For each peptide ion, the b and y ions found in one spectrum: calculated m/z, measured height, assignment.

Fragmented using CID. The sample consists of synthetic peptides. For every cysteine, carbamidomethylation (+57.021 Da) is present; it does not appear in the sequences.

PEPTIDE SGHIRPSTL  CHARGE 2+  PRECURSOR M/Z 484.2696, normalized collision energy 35
<peaks>
233.1496: I = 2 = y2
282.1197: I = 14 = b3
368.1985: I = 2 = b7(2+)
395.2037: I = 8 = b4
412.2429: I = 100 = y7(2+)
417.2344: I = 15 = y4
418.7223: I = 16 = b8(2+)
440.7536: I = 6 = y8(2+)
551.3049: I = 21 = b5
573.3355: I = 23 = y5
686.4196: I = 30 = y6
735.3896: I = 1 = b7
836.4373: I = 2 = b8
</peaks>

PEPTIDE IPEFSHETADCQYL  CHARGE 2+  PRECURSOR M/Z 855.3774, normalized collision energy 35
<peaks>
295.1652: I = 5 = y2
423.2238: I = 2 = y3
487.2551: I = 1 = b4
506.7404: I = 2 = b9(2+)
564.2538: I = 3 = b10(2+)
568.7375: I = 2 = y9(2+)
574.2871: I = 2 = b5
583.2545: I = 8 = y4
612.2535: I = 3 = y10(2+)
644.2692: I = 2 = b11(2+)
685.7877: I = 3 = y11(2+)
698.2814: I = 4 = y5
708.2985: I = 54 = b12(2+)
711.3461: I = 8 = b6
750.3090: I = 2 = y12(2+)
769.3185: I = 5 = y6
789.8301: I = 100 = b13(2+)
798.8354: I = 20 = y13(2+)
840.3887: I = 11 = b7
870.3662: I = 2 = y7
941.4363: I = 11 = b8
999.4088: I = 3 = y8
1012.4734: I = 18 = b9
1127.5004: I = 26 = b10
1136.4677: I = 3 = y9
1223.4998: I = 3 = y10
1287.5310: I = 11 = b11
1370.5681: I = 3 = y11
1415.5896: I = 13 = b12
1499.6107: I = 2 = y12
</peaks>

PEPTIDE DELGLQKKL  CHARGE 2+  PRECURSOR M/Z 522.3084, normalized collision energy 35
<peaks>
245.0768: I = 47 = b2
260.1969: I = 24 = y2
315.2209: I = 2 = y5(2+)
343.7316: I = 8 = y6(2+)
358.1609: I = 10 = b3
388.2918: I = 12 = y3
392.7136: I = 4 = b7(2+)
400.2737: I = 84 = y7(2+)
415.1823: I = 12 = b4
456.7611: I = 78 = b8(2+)
464.7949: I = 100 = y8(2+)
516.3504: I = 8 = y4
528.2664: I = 6 = b5
629.4344: I = 12 = y5
656.3250: I = 14 = b6
686.4559: I = 47 = y6
784.4199: I = 14 = b7
799.5400: I = 24 = y7
912.5149: I = 8 = b8
</peaks>

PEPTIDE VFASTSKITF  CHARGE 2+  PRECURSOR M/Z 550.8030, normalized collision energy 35
<peaks>
166.0863: I = 13 = y1
247.1441: I = 40 = b2
267.1339: I = 30 = y2
298.1761: I = 2 = y5(2+)
318.1812: I = 19 = b3
361.1976: I = 1 = b7(2+)
380.2180: I = 3 = y3
405.2133: I = 9 = b4
417.7396: I = 3 = b8(2+)
427.7346: I = 4 = y8(2+)
468.2635: I = 30 = b9(2+)
501.2687: I = 5 = y9(2+)
506.2609: I = 14 = b5
508.3130: I = 11 = y4
593.2930: I = 4 = b6
595.3450: I = 25 = y5
696.3926: I = 23 = y6
721.3879: I = 7 = b7
783.4247: I = 41 = y7
834.4720: I = 59 = b8
854.4618: I = 100 = y8
935.5197: I = 71 = b9
1001.5302: I = 4 = y9
</peaks>

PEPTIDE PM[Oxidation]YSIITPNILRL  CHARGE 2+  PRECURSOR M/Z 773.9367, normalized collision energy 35
<peaks>
245.0954: I = 12 = b2
288.2030: I = 3 = y2
363.2371: I = 2 = y6(2+)
401.2871: I = 6 = y3
408.1588: I = 20 = b3
413.7609: I = 2 = y7(2+)
495.1908: I = 9 = b4
514.3712: I = 2 = y4
526.8450: I = 2 = y9(2+)
608.2748: I = 16 = b5
628.4141: I = 2 = y5
651.8926: I = 2 = y11(2+)
708.3894: I = 17 = b12(2+)
721.3589: I = 22 = b6
725.4669: I = 77 = y6
822.4066: I = 13 = b7
826.5145: I = 92 = y7
939.5986: I = 100 = y8
1052.6826: I = 22 = y9
1139.7147: I = 25 = y10
1146.5863: I = 4 = b10
1259.6704: I = 2 = b11
1302.7780: I = 36 = y11
</peaks>

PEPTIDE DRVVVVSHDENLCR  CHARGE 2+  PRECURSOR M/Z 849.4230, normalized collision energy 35
<peaks>
562.2766: I = 7 = y4
569.3406: I = 4 = b5
625.8098: I = 2 = b11(2+)
668.4090: I = 4 = b6
682.3519: I = 2 = b12(2+)
691.3192: I = 35 = y5
755.4410: I = 2 = b7
762.3672: I = 2 = b13(2+)
791.9095: I = 100 = y13(2+)
806.3461: I = 7 = y6
892.4999: I = 7 = b8
943.4050: I = 3 = y7
1007.5269: I = 30 = b9
1030.4370: I = 6 = y8
1129.5055: I = 5 = y9
1136.5695: I = 4 = b10
1228.5739: I = 3 = y10
1327.6423: I = 2 = y11
1363.6964: I = 1 = b12
1426.7107: I = 3 = y12
1523.7271: I = 1 = b13
</peaks>